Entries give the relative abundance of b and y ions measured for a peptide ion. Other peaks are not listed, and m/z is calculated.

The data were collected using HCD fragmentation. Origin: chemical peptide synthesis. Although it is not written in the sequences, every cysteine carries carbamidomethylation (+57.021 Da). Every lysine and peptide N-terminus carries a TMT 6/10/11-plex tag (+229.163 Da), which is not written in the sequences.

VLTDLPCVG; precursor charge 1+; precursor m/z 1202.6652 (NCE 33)
(329.24, 170) "b1"
(335.14, 20) "y3"
(432.19, 70) "y4"
(442.32, 140) "b2"
(543.37, 70) "b3"
(658.40, 999) "b4"
(771.48, 340) "b5"
(868.53, 30) "b6"
(1028.56, 50) "b7"
(1127.63, 40) "b8"

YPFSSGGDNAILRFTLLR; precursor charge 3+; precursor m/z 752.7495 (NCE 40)
(175.12, 999) "y1"
(288.20, 90) "y2"
(393.23, 929) "b1"
(401.29, 70) "y3"
(403.26, 10) "y6(2+)"
(459.80, 20) "y7(2+)"
(490.29, 60) "b2"
(502.33, 90) "y4"
(516.34, 20) "y8(2+)"
(551.86, 40) "y9(2+)"
(608.88, 609) "y10(2+)"
(637.35, 230) "b3"
(649.40, 230) "y5"
(666.39, 20) "y11(2+)"
(694.90, 10) "y12(2+)"
(723.41, 50) "y13(2+)"
(724.39, 170) "b4"
(766.93, 50) "y14(2+)"
(804.42, 30) "b13(2+)"
(810.45, 120) "y15(2+)"
(868.44, 40) "b6"
(877.96, 10) "b14(2+)"
(883.98, 80) "y16(2+)"
(925.46, 60) "b7"
(928.48, 50) "b15(2+)"
(932.51, 480) "y17(2+)"
(985.02, 30) "b16(2+)"
(1040.49, 220) "b8"
(1102.71, 10) "y9"
(1154.53, 80) "b9"
(1216.75, 40) "y10"
(1225.57, 80) "b10"
(1338.65, 20) "b11"
(1451.74, 10) "b12"
(1532.85, 10) "y14"

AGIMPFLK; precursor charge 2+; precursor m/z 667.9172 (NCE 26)
(301.21, 230) "b1"
(358.23, 100) "b2"
(367.24, 40) "y4(2+)"
(376.28, 250) "y1"
(471.31, 529) "b3"
(489.36, 70) "y2"
(602.35, 849) "b4"
(636.43, 180) "y3"
(733.48, 999) "y4"
(846.47, 80) "b6"
(864.52, 440) "y5"
(959.56, 200) "b7"
(977.61, 80) "y6"
(1034.63, 240) "y7"

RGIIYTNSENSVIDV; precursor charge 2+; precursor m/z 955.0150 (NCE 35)
(233.11, 100) "y2"
(346.20, 30) "y3"
(386.27, 60) "b1"
(443.29, 30) "b2"
(524.31, 120) "b7(2+)"
(556.38, 60) "b3"
(567.83, 120) "b8(2+)"
(632.35, 430) "b9(2+)"
(669.46, 110) "b4"
(689.37, 919) "b10(2+)"
(732.89, 999) "b11(2+)"
(782.42, 260) "b12(2+)"
(832.52, 60) "b5"
(838.96, 70) "b13(2+)"
(896.48, 210) "b14(2+)"
(933.57, 30) "b6"
(1047.61, 80) "b7"
(1134.65, 30) "b8"
(1263.69, 110) "b9"
(1377.73, 50) "b10"
(1464.76, 100) "b11"
(1563.83, 40) "b12"